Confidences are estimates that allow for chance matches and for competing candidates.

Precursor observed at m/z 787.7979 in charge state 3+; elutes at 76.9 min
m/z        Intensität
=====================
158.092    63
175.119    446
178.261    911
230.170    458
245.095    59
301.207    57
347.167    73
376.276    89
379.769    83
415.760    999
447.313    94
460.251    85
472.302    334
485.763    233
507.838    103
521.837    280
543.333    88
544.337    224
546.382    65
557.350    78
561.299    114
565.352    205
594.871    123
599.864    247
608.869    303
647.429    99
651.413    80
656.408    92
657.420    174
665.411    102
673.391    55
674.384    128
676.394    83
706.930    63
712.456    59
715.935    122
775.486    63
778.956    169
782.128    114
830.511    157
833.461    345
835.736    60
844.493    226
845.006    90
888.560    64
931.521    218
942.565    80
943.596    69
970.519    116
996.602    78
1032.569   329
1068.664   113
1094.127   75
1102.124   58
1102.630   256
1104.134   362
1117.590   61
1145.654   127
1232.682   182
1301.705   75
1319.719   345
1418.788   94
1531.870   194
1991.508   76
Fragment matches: 175.119 is y1 | 347.167 is y3 | 460.251 is y4 | 561.299 is y5 | 674.384 is y6 | 844.493 is y8 | 931.521 is y9 | 1032.569 is y10 | 1145.654 is y11 | 1232.682 is y12 | 1319.719 is y13 | 1418.788 is y14 | 1531.870 is y15 | 301.207 is b1 | 830.511 is b4 | 415.760 is b4²⁺ | 943.596 is b5 | 472.302 is b5²⁺ | 521.837 is b6²⁺ | 565.352 is b7²⁺ | 608.869 is b8²⁺ | 665.411 is b9²⁺ | 715.935 is b10²⁺ | 1094.127 is b18²⁺ | 158.092 is y1-NH3 | 1301.705 is y13-H2O | 599.864 is b8-H2O²⁺ | 656.408 is b9-H2O²⁺ | 706.930 is b10-H2O²⁺ | 778.956 is b12-H2O²⁺ | 942.565 is b15-H2O²⁺ | 782.128 is precursor-NH3³⁺ | 230.170 is tag ion
Top hit: (tmt)-AGK(tmt)DLVSSLTSGLLTIGDR [99%]
PTMs: a TMT 6/10/11-plex tag on the N-terminus and a TMT 6/10/11-plex tag on K3
Monoisotopic mass: 2360.3681 Da
Precursor mass error: +1.6 ppm
Explained intensity: 60%
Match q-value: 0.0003
Residues the ladder does not order: G2-D4, G12-L13, G17-D18

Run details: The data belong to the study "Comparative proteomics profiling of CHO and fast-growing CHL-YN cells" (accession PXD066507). Taxonomy: Cricetulus griseus. The sample: tmt channels: CHO-K1-IgG cells, CHL-YN-IgG cells, lung tissue (triplicates); fraction: 23. Proteolysis: trypsin. Instrument: Orbitrap Fusion Lumos, HCD.